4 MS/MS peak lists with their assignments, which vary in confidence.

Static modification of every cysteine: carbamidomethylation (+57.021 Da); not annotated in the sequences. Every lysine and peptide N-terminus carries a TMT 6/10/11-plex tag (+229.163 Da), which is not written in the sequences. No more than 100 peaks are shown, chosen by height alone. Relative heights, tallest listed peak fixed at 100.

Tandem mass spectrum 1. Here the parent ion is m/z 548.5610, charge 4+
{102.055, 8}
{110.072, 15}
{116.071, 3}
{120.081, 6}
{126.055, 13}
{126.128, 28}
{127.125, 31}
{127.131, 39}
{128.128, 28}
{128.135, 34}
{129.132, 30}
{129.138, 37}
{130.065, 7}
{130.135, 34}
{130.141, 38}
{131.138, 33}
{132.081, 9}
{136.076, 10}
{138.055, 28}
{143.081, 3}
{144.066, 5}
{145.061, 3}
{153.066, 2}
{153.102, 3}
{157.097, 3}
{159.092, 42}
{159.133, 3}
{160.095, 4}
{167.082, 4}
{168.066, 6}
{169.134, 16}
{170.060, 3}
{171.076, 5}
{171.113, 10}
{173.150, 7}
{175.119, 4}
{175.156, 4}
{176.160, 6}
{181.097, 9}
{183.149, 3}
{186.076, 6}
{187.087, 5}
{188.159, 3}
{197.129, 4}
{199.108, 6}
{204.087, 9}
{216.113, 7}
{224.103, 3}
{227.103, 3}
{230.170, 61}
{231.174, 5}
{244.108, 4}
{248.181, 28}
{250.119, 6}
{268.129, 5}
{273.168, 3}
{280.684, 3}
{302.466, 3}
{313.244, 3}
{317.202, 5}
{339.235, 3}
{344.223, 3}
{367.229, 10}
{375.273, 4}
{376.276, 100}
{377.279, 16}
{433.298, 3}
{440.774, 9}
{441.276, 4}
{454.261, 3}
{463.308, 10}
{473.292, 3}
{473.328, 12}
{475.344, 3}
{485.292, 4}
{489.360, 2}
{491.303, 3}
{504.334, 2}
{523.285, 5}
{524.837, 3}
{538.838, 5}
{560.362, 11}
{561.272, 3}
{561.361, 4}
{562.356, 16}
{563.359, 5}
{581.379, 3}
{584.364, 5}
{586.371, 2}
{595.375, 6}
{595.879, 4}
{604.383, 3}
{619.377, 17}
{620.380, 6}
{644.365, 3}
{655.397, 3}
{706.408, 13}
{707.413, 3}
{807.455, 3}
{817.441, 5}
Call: HSS[Phospho]KPVLPTSGWK (confidence 85%); else HS[Phospho]SKPVLPTSGWK (confidence 10%)
Marked peaks under the best match:
376.276 → y1
230.170 → whole tag
159.092 → immonium W
127.131 → reporter ion
130.141 → reporter ion
129.138 → reporter ion
128.135 → reporter ion
130.135 → reporter ion
131.138 → reporter ion
127.125 → reporter ion
129.132 → reporter ion
128.128 → reporter ion
126.128 → reporter ion
619.377 → y3
377.279 → y1 13C
562.356 → y2
110.072 → immonium H
706.408 → y4
367.229 → b1
440.774 → b4-98^2
595.375 → b7-98^2
620.380 → y3 13C
538.838 → b6-98^2
523.285 → b3-98
563.359 → y2 13C
231.174 → whole tag 13C
441.276 → b4-98^2 13C
160.095 → immonium W 13C
595.879 → b7-98^2 13C
707.413 → y4 13C
273.168 → y2-17^2
807.455 → y5
339.235 → a1
644.365 → b7^2
454.261 → b2

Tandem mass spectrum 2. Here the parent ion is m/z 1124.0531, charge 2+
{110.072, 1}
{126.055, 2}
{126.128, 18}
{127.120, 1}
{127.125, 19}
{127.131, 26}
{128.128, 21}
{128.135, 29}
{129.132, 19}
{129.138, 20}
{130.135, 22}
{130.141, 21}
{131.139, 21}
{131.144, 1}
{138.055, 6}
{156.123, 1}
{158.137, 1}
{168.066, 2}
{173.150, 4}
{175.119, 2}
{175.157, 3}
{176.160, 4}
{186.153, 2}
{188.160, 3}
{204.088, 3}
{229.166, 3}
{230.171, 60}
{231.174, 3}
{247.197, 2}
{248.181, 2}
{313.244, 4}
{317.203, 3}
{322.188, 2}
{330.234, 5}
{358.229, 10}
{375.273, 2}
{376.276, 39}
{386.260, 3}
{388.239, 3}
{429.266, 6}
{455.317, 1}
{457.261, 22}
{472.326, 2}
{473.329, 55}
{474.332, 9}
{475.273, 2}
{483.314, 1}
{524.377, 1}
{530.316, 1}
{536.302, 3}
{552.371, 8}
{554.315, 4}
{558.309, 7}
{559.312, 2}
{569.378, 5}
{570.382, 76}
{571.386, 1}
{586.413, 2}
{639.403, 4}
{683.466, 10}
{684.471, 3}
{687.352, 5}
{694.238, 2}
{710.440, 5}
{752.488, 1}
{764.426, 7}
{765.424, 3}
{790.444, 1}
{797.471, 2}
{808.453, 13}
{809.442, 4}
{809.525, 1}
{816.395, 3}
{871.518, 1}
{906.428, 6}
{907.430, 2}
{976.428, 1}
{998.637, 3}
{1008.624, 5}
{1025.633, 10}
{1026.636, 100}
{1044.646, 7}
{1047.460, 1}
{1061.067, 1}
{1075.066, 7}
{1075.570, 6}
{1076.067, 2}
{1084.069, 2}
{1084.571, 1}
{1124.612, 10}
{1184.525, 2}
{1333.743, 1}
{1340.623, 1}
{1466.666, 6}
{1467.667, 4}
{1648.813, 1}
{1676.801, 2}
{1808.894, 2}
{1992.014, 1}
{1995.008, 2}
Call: QAEEECAHRGS[Phospho]PLPK (confidence 99%)
Marked peaks:
230.171 → whole tag
473.329 → y2
376.276 → y1
128.135 → reporter ion
127.131 → reporter ion
130.135 → reporter ion
131.139 → reporter ion
128.128 → reporter ion
130.141 → reporter ion
129.138 → reporter ion
127.125 → reporter ion
129.132 → reporter ion
126.128 → reporter ion
358.229 → b1
683.466 → y4
474.332 → y2 13C
558.309 → b3
1075.066 → precursor-98^2
1075.570 → precursor-98^2 13C
1466.666 → b11-98
429.266 → b2
687.352 → b4
330.234 → a1
1467.667 → b11-98 13C
684.471 → y4 13C
816.395 → b5
231.174 → whole tag 13C
1076.067 → precursor-98^2 13C2
586.413 → y3
1676.801 → b13-98
559.312 → b3 13C
1184.525 → b8
131.144 → reporter ion
455.317 → y2-18
530.316 → a3
1047.460 → b7
752.488 → y5-98
1333.743 → y10-98
483.314 → y7-98^2
110.072 → immonium H
127.120 → reporter ion
1340.623 → b9
976.428 → b6

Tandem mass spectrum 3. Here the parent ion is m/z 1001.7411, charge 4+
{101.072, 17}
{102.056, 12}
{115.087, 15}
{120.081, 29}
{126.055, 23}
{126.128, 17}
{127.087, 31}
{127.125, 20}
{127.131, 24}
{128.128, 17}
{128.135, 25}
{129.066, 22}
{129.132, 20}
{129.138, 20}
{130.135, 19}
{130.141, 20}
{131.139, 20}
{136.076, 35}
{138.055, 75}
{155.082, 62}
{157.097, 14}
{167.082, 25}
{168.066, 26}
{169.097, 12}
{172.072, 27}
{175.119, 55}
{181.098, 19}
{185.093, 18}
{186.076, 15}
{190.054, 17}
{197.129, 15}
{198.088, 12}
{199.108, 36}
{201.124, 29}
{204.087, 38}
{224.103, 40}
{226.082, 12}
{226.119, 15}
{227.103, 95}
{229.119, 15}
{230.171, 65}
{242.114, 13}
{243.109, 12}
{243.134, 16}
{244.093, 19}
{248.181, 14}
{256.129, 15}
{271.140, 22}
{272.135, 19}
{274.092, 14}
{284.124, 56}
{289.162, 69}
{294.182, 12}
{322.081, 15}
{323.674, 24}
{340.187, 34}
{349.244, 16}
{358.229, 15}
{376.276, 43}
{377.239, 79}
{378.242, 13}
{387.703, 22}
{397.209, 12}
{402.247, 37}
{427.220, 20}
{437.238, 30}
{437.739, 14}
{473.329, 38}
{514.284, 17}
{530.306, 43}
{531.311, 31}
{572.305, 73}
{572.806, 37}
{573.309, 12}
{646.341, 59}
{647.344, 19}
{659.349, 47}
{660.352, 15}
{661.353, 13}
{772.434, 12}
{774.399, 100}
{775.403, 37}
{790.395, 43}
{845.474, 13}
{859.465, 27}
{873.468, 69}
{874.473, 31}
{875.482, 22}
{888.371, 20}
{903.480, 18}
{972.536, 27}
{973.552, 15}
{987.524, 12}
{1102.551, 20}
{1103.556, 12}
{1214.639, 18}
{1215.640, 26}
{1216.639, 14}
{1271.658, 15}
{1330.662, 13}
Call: unidentified

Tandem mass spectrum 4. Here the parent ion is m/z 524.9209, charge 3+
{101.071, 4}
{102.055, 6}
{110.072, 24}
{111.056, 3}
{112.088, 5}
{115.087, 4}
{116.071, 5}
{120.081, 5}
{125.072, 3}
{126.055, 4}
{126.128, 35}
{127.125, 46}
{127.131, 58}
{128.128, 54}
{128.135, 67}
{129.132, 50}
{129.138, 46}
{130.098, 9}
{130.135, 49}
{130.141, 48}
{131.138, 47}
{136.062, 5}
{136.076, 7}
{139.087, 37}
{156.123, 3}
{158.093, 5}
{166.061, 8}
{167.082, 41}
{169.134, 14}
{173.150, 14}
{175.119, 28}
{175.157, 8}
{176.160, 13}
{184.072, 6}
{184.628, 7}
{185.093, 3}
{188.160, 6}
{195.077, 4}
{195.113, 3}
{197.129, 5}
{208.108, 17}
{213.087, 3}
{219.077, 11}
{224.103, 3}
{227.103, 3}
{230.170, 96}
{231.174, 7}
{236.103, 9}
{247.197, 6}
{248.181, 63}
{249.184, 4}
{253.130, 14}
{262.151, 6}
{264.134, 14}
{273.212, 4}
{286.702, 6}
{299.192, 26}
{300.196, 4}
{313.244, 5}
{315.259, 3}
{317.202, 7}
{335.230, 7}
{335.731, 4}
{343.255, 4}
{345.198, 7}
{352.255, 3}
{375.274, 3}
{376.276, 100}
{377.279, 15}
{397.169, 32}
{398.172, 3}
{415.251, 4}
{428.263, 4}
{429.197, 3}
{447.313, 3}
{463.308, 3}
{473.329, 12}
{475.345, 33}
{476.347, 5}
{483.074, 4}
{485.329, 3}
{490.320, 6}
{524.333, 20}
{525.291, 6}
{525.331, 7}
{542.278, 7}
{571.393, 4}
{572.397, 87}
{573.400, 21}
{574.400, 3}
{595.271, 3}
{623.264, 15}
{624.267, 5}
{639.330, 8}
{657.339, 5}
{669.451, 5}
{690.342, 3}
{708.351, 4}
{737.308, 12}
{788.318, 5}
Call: S[Phospho]PENS[Phospho]PPVK (confidence 99%)
Marked peaks:
376.276 → y1
230.170 → whole tag
572.397 → y3
128.135 → reporter ion
127.131 → reporter ion
128.128 → reporter ion
129.132 → reporter ion
130.135 → reporter ion
130.141 → reporter ion
131.138 → reporter ion
129.138 → reporter ion
127.125 → reporter ion
126.128 → reporter ion
475.345 → y2
397.169 → b1
573.400 → y3 13C
623.264 → b3
377.279 → y1 13C
737.308 → b4
639.330 → b4-98
231.174 → whole tag 13C
335.230 → y4^2
286.702 → y3^2
102.055 → immonium E
669.451 → y4
476.347 → y2 13C
624.267 → b3 13C
335.731 → y4^2 13C
398.172 → b1 13C
595.271 → a3
574.400 → y3 13C2

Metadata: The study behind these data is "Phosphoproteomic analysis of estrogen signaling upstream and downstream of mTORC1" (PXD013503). Sample: Homo sapiens. The instrument used was Q Exactive.